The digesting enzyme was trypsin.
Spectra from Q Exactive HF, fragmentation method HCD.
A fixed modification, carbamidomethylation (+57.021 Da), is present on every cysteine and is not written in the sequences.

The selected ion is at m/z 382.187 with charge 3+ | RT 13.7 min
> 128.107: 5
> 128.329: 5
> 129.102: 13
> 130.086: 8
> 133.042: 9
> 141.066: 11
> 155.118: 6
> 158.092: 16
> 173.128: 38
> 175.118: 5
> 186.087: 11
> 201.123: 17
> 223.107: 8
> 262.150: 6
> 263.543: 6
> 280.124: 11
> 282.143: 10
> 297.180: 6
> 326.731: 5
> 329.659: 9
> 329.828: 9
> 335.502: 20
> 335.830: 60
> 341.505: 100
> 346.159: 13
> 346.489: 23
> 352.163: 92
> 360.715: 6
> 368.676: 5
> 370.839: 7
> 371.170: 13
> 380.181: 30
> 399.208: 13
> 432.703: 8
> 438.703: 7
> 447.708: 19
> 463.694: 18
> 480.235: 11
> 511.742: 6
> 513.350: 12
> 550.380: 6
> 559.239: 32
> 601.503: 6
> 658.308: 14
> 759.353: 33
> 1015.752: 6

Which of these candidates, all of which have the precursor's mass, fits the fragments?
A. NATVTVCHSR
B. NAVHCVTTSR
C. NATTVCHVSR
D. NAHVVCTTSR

A; NATVTVCHSR. Matched b and y fragment ions: 11 for A, 4 for B, 6 for C and 4 for D.

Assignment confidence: 0.99
Matched peaks:
133.042,imm. C(cam)
158.092,a2
175.118,y1
186.087,b2
262.150,y2
280.124,y4 2+
329.659,y5 2+
380.181,y6 2+
399.208,y3
480.235,y8 2+
559.239,y4
658.308,y5
759.353,y6